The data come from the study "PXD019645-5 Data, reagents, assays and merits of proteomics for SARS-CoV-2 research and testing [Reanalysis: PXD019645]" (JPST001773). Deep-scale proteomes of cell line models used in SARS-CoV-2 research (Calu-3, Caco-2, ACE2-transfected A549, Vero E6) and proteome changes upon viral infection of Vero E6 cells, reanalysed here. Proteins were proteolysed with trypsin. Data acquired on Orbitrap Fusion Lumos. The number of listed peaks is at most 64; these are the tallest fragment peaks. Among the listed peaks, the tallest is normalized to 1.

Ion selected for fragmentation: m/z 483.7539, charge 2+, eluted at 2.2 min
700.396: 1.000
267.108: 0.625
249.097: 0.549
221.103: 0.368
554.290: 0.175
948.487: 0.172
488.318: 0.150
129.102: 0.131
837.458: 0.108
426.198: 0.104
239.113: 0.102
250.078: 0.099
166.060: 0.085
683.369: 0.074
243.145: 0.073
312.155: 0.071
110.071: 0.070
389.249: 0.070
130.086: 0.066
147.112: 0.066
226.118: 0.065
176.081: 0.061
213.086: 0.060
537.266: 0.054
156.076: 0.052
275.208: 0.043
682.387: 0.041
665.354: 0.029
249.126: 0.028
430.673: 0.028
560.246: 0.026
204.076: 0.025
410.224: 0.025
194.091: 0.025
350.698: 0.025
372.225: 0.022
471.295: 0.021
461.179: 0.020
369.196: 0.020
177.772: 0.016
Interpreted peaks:
147.11  y1
275.21  y2
389.25  y3
488.32  y4
700.40  y6
350.70  y6++
837.46  y7
267.11  b2
129.10  y1-H2O
130.09  y1-NH3
372.23  y3-NH3
471.30  y4-NH3
682.39  y6-H2O
683.37  y6-NH3
410.22  y7-H2O++
249.10  b2-H2O
461.18  b4-H2O
560.25  b5-H2O
239.11  a2
213.09  internal PD
243.15  internal NK
312.16  internal PDV
426.20  internal PDVN
554.29  internal PDVNK
110.07  imm. H
Leading candidate: EHPDVNKK - 99%
Modified residues: none
Molecular formula: C41H67N13O14
Bonds covered: 6 of 7
Neutral mass: 965.493 Da
Order not fixed by the main ion series: P3-D4